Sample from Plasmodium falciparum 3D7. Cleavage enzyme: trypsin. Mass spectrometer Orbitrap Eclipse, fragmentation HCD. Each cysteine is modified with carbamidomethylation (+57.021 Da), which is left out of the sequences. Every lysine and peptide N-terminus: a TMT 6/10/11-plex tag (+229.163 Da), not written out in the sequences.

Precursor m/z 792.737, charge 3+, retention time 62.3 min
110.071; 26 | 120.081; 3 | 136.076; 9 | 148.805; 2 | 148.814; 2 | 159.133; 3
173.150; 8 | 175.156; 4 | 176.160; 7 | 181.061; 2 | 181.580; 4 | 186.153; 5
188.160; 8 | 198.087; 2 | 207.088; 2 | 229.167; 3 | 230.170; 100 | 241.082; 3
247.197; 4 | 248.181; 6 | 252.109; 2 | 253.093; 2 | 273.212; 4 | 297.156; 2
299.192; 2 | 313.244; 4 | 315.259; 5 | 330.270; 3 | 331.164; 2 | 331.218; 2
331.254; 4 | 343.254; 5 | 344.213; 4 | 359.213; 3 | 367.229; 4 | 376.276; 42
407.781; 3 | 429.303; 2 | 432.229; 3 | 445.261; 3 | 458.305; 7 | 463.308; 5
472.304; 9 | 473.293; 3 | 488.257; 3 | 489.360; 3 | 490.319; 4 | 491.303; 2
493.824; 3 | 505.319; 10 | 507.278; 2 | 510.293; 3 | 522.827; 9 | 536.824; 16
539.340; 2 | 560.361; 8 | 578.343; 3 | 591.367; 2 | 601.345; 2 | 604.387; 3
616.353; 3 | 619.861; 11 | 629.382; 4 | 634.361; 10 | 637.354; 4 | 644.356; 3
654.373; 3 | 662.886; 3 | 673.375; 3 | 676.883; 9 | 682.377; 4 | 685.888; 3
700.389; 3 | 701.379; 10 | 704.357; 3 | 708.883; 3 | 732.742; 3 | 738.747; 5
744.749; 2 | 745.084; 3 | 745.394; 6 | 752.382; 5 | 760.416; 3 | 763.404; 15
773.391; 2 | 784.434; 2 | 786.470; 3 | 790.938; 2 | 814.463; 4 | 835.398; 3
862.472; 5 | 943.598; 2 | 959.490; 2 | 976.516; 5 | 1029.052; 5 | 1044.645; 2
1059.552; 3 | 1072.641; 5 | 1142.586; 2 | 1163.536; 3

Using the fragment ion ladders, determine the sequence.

Precursor record: m/z 792.737 | charge 3+ | neutral mass 2375.189 Da.

The y ladder begins at 19.018 (water plus a proton) and is read from the C-terminus:
y1 376.276: +357.258 = K(+229.16)
y2 505.319: +129.043 = E
y3 634.361: +129.042 = E
y4 763.404: +129.043 = E
y5 862.472: +99.068 = V
y6 976.516: +114.044 = N
MH+ minus the last y ion: 1399.68 = a gap, left open

The b series goes from the N-terminus, and its starting value is a proton (1.007):
b1 343.254: +342.247 = L/I with the terminal +229.16
b? 943.598: +600.344 = a gap, left open
b? 1072.641: +129.043 = E

Across the two ladders, b 1072.641 to the complement of y 976.516: 328.05 = a gap, left open

What the steps support is L(600.344 Da)E(328.05 Da)NVEEEK; they leave the rest open. Leu and Ile weigh the same, so both are written L.

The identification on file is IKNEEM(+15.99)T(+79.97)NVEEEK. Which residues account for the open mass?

K(+229.16)NE accounts for the 600.344 gap (calc. 600.343).
M(+15.99)T(+79.97) accounts for the 328.05 gap (calc. 328.049).
Calculated mass 2375.190 Da; observed 2375.189 Da.

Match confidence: confident, 99%
What each peak is:
376.276  y(1)
505.319  y(2)
634.361  y(3)
763.404  y(4)
862.472  y(5)
976.516  y(6)
343.254  b(1)
407.781  b(3)^2
943.598  b(4)
472.304  b(4)^2
1072.641  b(5)
536.824  b(5)^2
616.353  y(3)-H2O
745.394  y(4)-H2O
959.490  y(6)-NH3
1059.552  y(7)-H3PO4
708.883  b(8)-H3PO4^2
315.259  a(1)
1044.645  a(5)
230.170  whole tag